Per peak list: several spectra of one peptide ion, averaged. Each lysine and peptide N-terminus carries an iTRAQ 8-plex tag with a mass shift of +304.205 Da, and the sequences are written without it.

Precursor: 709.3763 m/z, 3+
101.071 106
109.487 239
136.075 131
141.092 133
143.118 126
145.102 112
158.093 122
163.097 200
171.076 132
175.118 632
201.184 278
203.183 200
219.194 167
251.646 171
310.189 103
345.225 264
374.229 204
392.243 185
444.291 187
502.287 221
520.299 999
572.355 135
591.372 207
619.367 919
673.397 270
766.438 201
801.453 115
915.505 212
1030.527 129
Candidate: SQVFSTAADNQTQVGIR
Certainty: confident
PTMs: only the fixed ones; Monoisotopic mass: 2125.1070 Da; Intensity explained: 69%; Source protein: Heat shock 70 kDa protein 10, mitochondrial (HSP70-10, Q9LDZ0)
Matched peaks: 101.071 (Q immonium), 158.093 (y1-17), 175.118 (y1), 345.225 (y3), 392.243 (b1), 444.291 (y4), 502.287 (b2-18), 520.299 (b2), 572.355 (y5), 591.372 (a3), 619.367 (b3), 673.397 (y6), 766.438 (b4), 801.453 (y7), 915.505 (y8), 1030.527 (y9)

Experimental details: Sample organism: Arabidopsis thaliana. Tandem mass spectra were obtained by HCD.